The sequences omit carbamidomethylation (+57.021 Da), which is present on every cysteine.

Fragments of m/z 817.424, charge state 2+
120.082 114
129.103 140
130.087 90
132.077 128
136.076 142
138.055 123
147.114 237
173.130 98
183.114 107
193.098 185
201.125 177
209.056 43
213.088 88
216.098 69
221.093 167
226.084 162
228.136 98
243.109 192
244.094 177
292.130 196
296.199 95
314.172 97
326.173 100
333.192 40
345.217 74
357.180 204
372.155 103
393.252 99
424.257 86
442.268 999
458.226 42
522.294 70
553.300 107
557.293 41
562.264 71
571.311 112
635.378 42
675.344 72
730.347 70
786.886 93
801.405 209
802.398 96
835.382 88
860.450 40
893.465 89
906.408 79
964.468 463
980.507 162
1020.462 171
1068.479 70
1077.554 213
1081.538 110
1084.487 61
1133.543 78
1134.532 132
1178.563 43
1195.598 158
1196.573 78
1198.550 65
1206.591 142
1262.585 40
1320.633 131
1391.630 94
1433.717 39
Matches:
* VTINEIYTEEPPTK, probability 99%
Mods: none
Chemical formula: C73H116N16O26
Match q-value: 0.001
Residues the ladder does not order: V1-T2, T8-E9, P12-T13
Peak assignments:
- y1-H2O+, 129.103
- y1-NH3+, 130.087
- Y immonium, 136.076
- y1+, 147.114
- a2+, 173.130
- b2-H2O+, 183.114
- b2+, 201.125
- NE-CO internal, 216.098
- NE-H2O internal, 226.084
- IN internal, 228.136
- NE internal, 244.094
- b3-H2O+, 296.199
- y3+, 345.217
- INE internal, 357.180
- y4-H2O+, 424.257
- y4+, 442.268
- TINE internal, 458.226
- y5-H2O+, 553.300
- b5+, 557.293
- y5+, 571.311
- y7+, 801.405
- y8+, 964.468
- y9+, 1077.554
- y10+, 1206.591
- y11+, 1320.633
- y12+, 1433.717

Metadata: The sample was sourced from Arabidopsis thaliana. Conditions of this sample: strain: Col-0; genotype: wild type; material: seedlings (cotyledons); treatment: lincomycin; time: 6 days after sowing; extract: soluble protein fraction. Protease for the digest: trypsin. The spectra were recorded on Q Exactive.